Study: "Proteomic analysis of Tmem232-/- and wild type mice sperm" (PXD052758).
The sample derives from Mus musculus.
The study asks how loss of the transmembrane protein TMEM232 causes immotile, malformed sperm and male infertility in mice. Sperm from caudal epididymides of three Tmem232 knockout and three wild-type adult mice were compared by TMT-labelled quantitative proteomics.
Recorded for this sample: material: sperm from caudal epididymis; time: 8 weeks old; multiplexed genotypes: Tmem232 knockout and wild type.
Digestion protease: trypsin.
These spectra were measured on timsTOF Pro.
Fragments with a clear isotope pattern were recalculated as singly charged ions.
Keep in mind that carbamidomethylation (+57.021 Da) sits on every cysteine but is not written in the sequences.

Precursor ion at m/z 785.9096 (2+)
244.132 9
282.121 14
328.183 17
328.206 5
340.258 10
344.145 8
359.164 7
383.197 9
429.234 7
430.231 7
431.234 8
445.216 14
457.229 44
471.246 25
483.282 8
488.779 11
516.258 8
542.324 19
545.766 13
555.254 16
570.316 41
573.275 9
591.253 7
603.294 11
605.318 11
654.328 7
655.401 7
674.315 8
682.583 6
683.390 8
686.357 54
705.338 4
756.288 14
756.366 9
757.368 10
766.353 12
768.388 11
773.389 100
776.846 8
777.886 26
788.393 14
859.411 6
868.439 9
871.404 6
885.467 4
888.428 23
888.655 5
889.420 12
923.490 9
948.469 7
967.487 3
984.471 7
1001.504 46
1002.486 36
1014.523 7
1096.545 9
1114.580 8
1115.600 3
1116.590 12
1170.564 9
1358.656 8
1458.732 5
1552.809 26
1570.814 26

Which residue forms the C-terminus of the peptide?
Arginine, R.

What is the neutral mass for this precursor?
The calculation (m/z − 1.00728) × 2 returns 1569.805 Da.

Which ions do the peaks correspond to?
573.28 y5, 686.36 y6 +L, 773.39 y7 +S, 888.43 y8 +D, 1001.50 y9 +L, 1114.58 y10 +I, 1358.66 y12 +DE, 328.18 b3 +IVD, 457.23 b4 +E, 570.32 b5 +I, 683.39 b6 +L, 885.47 b8 +DS, 555.25 y5-H2O, 756.37 y7-NH3, 871.40 y8-NH3, 984.47 y9-NH3, 429.23 a4, 655.40 a6, 1570.81 precursor, 344.15 internal VDE, 471.25 internal DEIL

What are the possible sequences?
IVDEILDSLSSSHR
Reliability: 99%

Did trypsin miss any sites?
None.

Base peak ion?
m/z 773.389 = y7; the last 7 residues (SLSSSHR), charge 1+.

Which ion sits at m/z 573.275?
The ion y5 accounts for m/z 573.275: the last 5 residues (SSSHR), charge 1+.

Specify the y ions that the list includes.
y5, y6, y7, y8, y9, y10 and y12.